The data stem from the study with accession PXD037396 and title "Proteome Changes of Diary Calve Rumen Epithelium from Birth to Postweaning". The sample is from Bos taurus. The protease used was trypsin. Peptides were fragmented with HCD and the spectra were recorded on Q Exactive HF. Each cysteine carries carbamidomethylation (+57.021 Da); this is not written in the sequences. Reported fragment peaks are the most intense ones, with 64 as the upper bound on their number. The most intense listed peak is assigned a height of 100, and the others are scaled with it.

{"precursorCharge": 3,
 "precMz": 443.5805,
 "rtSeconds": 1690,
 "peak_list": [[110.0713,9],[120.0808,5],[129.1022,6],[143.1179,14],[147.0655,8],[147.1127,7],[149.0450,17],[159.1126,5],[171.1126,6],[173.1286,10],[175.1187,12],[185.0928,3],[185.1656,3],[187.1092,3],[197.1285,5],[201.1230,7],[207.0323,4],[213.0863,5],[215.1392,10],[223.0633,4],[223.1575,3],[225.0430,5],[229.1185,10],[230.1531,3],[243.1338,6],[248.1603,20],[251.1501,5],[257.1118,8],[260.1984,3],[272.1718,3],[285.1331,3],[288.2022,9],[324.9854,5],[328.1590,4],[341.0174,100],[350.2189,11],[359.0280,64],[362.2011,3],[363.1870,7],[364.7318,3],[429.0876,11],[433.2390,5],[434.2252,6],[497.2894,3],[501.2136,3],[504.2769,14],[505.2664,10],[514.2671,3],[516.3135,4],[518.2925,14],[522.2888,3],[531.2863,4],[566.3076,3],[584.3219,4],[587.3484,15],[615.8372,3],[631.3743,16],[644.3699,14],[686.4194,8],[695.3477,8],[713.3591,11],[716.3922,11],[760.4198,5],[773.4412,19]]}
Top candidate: SVVRNEQVEIR
Confidence: 0.75
Measured neutral mass: 1327.720 Da
Assigned peaks: 175.12: y1+ | 288.20: y2+ | 516.31: y4+ | 644.37: y5+ | 522.29: y8++ | 187.11: b2+ | 159.11: a2+